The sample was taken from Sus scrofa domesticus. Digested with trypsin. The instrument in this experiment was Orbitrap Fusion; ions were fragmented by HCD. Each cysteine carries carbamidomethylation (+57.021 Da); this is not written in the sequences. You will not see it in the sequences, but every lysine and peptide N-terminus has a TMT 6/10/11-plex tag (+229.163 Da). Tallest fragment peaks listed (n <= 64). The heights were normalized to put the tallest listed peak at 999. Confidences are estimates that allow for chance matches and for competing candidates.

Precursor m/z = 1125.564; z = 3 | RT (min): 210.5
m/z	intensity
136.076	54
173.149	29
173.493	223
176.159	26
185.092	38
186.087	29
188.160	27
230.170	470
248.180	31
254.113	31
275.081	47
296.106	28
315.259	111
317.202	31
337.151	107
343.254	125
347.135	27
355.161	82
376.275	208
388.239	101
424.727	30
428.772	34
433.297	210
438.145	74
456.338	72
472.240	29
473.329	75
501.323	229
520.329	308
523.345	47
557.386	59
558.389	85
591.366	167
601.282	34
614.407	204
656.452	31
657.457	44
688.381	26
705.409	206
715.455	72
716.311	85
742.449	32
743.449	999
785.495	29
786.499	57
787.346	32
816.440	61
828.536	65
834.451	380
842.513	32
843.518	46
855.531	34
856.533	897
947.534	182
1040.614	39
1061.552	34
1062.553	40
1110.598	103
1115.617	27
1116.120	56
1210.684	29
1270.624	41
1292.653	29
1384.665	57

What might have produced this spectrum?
{"SAILEIPSSTVEDAGQYNCYIENASGK": "near certain"}

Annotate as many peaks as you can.
  136.076 Imm-Y
  185.092 int(PS)
  186.087 int(GQ)
  230.170 cleaved tag
  275.081 int(NC)
  317.202 b1
  376.275 y1
  388.239 b2
  433.297 y2
  438.145 int(YNC)
  472.240 int(PSSTV)
  473.329 a3
  501.323 b3
  520.329 y3
  591.366 y4
  601.282 int(PSSTVE)
  614.407 b4
  688.381 y5-NH3
  705.409 y5
  715.455 a5
  743.449 b5
  816.440 y6-H2O
  828.536 a6
  834.451 y6
  856.533 b6
  947.534 y7
  1040.614 b8
  1110.598 y8
  1210.684 b10-H2O
  1270.624 y9
  1384.665 y10

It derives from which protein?
Titin (A0A480SN35), residues 3389 to 3415; the same sequence is also encoded elsewhere (other genes: 3).

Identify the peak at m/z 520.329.
That's y3 at m/z 520.329, in other words the last 3 residues (SGK), charge 1+.

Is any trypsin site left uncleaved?
No site was missed.

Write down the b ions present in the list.
b1, b2, b3, b4, b5, b6 and b8.